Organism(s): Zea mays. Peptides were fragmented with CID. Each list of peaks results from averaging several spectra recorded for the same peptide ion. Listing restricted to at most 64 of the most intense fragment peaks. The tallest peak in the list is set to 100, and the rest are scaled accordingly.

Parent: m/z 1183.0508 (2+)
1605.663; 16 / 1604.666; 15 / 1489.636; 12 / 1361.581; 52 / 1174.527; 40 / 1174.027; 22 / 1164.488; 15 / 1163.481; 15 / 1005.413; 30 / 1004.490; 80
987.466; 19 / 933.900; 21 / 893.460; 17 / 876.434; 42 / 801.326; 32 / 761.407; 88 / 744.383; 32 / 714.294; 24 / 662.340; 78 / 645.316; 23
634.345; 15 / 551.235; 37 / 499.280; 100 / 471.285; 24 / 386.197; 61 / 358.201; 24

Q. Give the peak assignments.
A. 551.24: y5 | 714.29: y6 +Y | 801.33: y7 +S | 1005.41: y9 +GF | 1163.48: y11 +GT | 1361.58: y13 +PT | 1489.64: y14 +Q | 1604.67: y15 +D | 933.90: y17^2 +YV | 386.20: b4 | 499.28: b5 +I | 662.34: b6 +Y | 761.41: b7 +V | 876.43: b8 +D | 1004.49: b9 +Q | 645.32: b6-17 | 744.38: b7-17 | 987.47: b9-17 | 358.20: a4 | 471.29: a5 | 634.35: a6 | 1174.03: parent-18^2 | 1174.53: parent-17^2 | 1164.49: y11+i | 1605.66: y15+i

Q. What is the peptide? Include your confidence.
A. {"ASNLIYVDQPTGTGFSYSSDSR": 0.99}

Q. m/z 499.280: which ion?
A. The ion b5 gives the peak at m/z 499.280; it corresponds to the first 5 residues (ASNLI), charge 1+.

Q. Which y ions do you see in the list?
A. y5, y6, y7, y9, y11, y13, y14, y15 and y17.

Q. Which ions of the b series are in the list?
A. b4, b5, b6, b7, b8 and b9.

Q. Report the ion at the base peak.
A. The ion observed at m/z 499.280 is b5. It represents the first 5 residues (ASNLI), charge 1+.